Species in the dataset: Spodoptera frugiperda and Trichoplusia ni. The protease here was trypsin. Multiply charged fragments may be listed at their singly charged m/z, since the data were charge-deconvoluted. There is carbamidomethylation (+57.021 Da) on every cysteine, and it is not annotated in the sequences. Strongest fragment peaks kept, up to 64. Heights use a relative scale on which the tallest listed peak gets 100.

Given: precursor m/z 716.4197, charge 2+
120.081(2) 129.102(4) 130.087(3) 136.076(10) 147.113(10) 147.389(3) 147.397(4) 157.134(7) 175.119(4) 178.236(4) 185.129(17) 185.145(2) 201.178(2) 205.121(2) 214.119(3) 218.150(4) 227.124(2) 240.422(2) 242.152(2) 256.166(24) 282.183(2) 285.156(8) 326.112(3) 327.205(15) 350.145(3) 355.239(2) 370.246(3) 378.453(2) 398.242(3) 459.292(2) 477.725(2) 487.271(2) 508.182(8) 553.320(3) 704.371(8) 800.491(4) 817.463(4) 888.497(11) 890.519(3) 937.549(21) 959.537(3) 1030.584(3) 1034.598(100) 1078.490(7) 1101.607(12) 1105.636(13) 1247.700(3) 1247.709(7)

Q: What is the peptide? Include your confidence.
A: ALAAAPHDLLGALAK - very high

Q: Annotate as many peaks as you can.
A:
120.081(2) [unassigned] 129.102(4) [y1-H2O] 130.087(3) [y1-NH3] 136.076(10) [unassigned] 147.113(10) [y1] 147.389(3) [unassigned] 147.397(4) [unassigned] 157.134(7) [a2] 175.119(4) [unassigned] 178.236(4) [unassigned] 185.129(17) [b2] 185.145(2) [unassigned] 201.178(2) [unassigned] 205.121(2) [unassigned] 214.119(3) [internal AAA] 218.150(4) [y2] 227.124(2) [unassigned] 240.422(2) [unassigned] 242.152(2) [internal LGA] 256.166(24) [b3] 282.183(2) [unassigned] 285.156(8) [unassigned] 326.112(3) [unassigned] 327.205(15) [b4] 350.145(3) [internal PHD] 355.239(2) [unassigned] 370.246(3) [a5] 378.453(2) [unassigned] 398.242(3) [b5] 459.292(2) [y5] 477.725(2) [unassigned] 487.271(2) [b10 2+] 508.182(8) [unassigned] 553.320(3) [y11 2+] 704.371(8) [unassigned] 800.491(4) [y8] 817.463(4) [unassigned] 888.497(11) [unassigned] 890.519(3) [unassigned] 937.549(21) [y9] 959.537(3) [unassigned] 1030.584(3) [b11] 1034.598(100) [y10] 1078.490(7) [unassigned] 1101.607(12) [b12] 1105.636(13) [y11] 1247.700(3) [unassigned] 1247.709(7) [y13]

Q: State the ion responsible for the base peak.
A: The ion y10 gives the peak at m/z 1034.598; it corresponds to the last 10 residues (PHDLLGALAK), charge 1+.

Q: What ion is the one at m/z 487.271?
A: m/z 487.271, ion b10 2+, the first 10 residues (ALAAAPHDLL), charge 2+.

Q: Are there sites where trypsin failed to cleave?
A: No site was missed.